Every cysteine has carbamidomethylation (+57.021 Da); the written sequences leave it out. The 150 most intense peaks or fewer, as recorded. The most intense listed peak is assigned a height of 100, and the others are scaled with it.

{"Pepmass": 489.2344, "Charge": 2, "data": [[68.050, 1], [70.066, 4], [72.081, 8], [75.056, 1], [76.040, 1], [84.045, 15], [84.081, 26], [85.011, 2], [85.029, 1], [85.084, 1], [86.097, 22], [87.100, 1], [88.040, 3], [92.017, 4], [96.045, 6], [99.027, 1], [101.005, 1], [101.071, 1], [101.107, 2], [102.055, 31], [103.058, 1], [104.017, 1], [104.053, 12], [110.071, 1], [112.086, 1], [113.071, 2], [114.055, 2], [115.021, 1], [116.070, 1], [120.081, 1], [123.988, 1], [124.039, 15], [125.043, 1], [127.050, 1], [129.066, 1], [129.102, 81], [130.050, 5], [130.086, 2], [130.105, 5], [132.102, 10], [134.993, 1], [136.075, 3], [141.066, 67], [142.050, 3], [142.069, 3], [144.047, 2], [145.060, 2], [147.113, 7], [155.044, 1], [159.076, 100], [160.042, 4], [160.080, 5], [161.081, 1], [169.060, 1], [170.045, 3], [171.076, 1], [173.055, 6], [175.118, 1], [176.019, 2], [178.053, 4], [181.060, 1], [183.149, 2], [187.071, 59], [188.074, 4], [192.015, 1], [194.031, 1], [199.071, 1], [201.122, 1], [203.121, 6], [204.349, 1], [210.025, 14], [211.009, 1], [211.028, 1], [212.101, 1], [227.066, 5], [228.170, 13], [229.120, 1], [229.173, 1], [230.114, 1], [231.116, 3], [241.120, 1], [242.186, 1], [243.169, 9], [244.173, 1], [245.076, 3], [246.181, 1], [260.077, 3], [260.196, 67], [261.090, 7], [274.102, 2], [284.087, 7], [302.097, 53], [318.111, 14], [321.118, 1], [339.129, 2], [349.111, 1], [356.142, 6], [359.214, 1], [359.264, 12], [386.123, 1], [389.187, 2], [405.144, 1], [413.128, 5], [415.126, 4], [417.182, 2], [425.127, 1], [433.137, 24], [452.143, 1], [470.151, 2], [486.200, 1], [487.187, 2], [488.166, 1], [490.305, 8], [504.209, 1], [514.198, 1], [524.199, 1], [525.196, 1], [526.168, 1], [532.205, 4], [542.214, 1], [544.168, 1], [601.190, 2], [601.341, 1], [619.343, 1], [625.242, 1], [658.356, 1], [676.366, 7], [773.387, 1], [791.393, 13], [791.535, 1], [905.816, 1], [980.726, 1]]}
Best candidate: GEDGEMVKL - very strong, 99%
Modified residues: none | Calculated monoisotopic mass: 976.4535 Da | Precursor error: +0.7 ppm | Share of listed intensity explained: 64% | Bond coverage: 6 of 8 | Protein: Caspase-14 (CASP14, P31944) | Protein positions: 97-105 | Organism: Homo sapiens
Assignments:
132.102: y1
260.196: y2
359.264: y3
619.343: y5
676.366: y6
791.393: y7
187.071: b2
302.097: b3
242.186: y2-H2O
243.169: y2-NH3
601.341: y5-H2O
658.356: y6-H2O
773.387: y7-H2O
169.060: b2-H2O
284.087: b3-H2O
470.151: b5-H2O
601.190: b6-H2O
159.076: a2
274.102: a3
145.060: int DG-CO
173.055: int DG
203.121: int MV-CO
227.066: int ED-H2O
228.170: int VK
231.116: int MV
245.076: int ED
261.090: int EM
318.111: int GEM
417.182: int GEMV
433.137: int DGEM
72.081: imm(V)
84.045: imm(E-H2O)
84.081: imm(K-NH3)
86.097: imm(L/I)
88.040: imm(D)
101.107: imm(K)
102.055: imm(E)
104.053: imm(M)
85.084: imm(K-NH3) 13C
87.100: imm(L/I) 13C
103.058: imm(E) 13C
160.080: a2 13C
161.081: a2 13C2
188.074: b2 13C
229.173: int VK 13C
244.173: y2-NH3 13C

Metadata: Organism(s): Homo sapiens. The sample: material: eccrine sweat; clinical group: healthy. Protein digestion was performed with trypsin. Note that the instrument was Q Exactive Plus. The software merged each recognised isotope cluster into one peak at charge 1.